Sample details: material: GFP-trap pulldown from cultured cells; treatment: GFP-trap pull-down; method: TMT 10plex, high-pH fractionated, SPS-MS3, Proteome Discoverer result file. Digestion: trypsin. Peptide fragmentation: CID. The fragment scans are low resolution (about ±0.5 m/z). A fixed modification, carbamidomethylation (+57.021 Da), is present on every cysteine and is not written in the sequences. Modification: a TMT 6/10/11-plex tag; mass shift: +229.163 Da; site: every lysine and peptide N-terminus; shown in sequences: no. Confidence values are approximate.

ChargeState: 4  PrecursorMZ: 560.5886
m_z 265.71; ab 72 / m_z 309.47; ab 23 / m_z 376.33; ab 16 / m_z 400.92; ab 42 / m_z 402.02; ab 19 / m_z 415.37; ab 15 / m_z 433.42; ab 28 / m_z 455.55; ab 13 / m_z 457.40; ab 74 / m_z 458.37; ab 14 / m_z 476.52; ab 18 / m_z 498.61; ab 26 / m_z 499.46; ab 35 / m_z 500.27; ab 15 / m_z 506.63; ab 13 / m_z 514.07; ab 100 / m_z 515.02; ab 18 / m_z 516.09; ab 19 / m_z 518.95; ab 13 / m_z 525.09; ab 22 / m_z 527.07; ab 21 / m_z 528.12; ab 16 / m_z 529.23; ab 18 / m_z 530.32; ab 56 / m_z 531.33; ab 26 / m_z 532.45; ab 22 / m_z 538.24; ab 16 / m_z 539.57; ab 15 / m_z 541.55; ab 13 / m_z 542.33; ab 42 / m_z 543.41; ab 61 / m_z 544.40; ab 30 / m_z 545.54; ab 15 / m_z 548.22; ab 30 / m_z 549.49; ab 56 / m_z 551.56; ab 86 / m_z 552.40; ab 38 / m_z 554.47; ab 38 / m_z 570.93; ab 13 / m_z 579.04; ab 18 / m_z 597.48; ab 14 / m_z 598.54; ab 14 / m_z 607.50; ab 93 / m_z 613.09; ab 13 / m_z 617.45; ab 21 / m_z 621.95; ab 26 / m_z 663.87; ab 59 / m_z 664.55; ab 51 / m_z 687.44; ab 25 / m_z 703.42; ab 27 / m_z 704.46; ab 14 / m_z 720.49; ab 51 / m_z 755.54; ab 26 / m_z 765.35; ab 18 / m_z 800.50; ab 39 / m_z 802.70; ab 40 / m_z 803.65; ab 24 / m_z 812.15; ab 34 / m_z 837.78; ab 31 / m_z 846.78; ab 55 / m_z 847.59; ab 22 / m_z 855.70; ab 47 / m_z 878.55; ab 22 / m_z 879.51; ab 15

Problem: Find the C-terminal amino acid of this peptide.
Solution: K = lysine.

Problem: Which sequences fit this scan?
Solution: ETQVILLDTPGIISPGK
Match probability: 99%

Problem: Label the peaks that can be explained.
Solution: 376.33 = y1; 433.42 = y2; 499.46 = y8^2; 530.32 = y3; 531.33 = y3 isotope; 607.50 = y10^2; 617.45 = y4; 621.95 = b9^2; 663.87 = y11^2; 687.44 = b4; 720.49 = y12^2; 755.54 = b12^2; 800.50 = b5; 812.15 = b13^2; 855.70 = b14^2

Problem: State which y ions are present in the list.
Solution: y1, y2, y3, y4, y8, y10, y11 and y12.